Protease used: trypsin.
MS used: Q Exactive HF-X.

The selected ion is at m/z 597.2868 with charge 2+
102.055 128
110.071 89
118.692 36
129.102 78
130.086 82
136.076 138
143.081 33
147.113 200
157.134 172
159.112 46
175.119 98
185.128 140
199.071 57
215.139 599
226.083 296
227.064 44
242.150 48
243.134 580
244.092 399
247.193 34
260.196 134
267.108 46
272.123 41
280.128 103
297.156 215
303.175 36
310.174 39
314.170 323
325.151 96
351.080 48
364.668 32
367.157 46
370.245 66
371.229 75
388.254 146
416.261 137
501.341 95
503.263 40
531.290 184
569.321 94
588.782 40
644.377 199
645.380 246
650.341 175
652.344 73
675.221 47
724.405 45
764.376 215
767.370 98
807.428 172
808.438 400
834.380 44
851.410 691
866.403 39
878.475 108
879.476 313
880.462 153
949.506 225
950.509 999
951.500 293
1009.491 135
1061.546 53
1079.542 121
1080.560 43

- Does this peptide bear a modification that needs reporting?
  Yes, specifically methylthio (MMTS) blocking on C6.

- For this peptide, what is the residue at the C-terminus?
  The residue is lysine (K).

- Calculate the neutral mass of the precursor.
  1192.559 Da [(m/z − 1.00728) × 2].

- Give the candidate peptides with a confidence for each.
  ENVSNC[+45.9877]IQLK
Conf.: 99%

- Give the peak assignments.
  102.055 = a1; 129.102 = y1-H2O; 130.086 = y1-NH3; 147.113 = y1; 226.083 = b2-H2O; 227.064 = b2-NH3; 244.092 = b2; 260.196 = y2; 325.151 = b3-H2O; 351.080 = internal SNC[+45.9877]; 370.245 = y3-H2O; 371.229 = y3-NH3; 388.254 = y3; 501.341 = y4; 650.341 = y5; 675.221 = b6-H2O; 764.376 = y6; 834.380 = y7-NH3; 851.410 = y7